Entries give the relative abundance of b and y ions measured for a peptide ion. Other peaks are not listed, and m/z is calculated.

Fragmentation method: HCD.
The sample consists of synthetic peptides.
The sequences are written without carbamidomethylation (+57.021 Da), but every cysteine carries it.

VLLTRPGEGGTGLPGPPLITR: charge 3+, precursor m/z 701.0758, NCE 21
213.160 (0.070) "b2"
326.244 (0.020) "b3"
348.724 (0.090) "y6++"
425.761 (1.000) "y8++"
482.303 (0.020) "y9++"
541.304 (0.030) "b11++"
569.814 (0.280) "b12++"
583.393 (0.060) "b5"
599.388 (0.020) "y5"
618.359 (0.020) "y13++"
626.356 (0.480) "b13++"
674.883 (0.020) "b14++"
696.440 (0.060) "y6"
703.394 (0.030) "b15++"
753.462 (0.060) "y7"
759.917 (0.040) "y16++"
850.515 (0.860) "y8"
888.492 (0.020) "y18++"
945.034 (0.100) "y19++"
1138.621 (0.130) "b12"
1251.706 (0.300) "b13"

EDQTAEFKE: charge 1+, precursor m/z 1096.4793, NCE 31
373.135 (0.586) "b3"
423.224 (0.919) "y3"
474.183 (0.565) "b4"
545.220 (0.687) "b5"
552.266 (0.636) "y4"
623.304 (0.596) "y5"
674.263 (1.000) "b6"
724.351 (0.404) "y6"
821.331 (0.293) "b7"
852.410 (0.394) "y7"
949.426 (0.323) "b8"
967.437 (0.182) "y8"

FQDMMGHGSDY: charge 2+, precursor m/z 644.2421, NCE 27
182.081 (0.130) "y1"
276.134 (0.440) "b2"
297.108 (0.070) "y2"
391.161 (0.250) "b3"
441.162 (0.010) "y4"
522.202 (0.040) "b4"
553.705 (0.070) "b10++"
570.708 (0.060) "y10++"
578.221 (0.130) "y5"
635.242 (0.280) "y6"
653.242 (0.010) "b5"
766.282 (0.230) "y7"
847.323 (0.030) "b7"
897.323 (0.210) "y8"
904.344 (0.020) "b8"
991.376 (0.030) "b9"
1012.350 (1.000) "y9"
1106.403 (0.060) "b10"
1140.408 (0.070) "y10"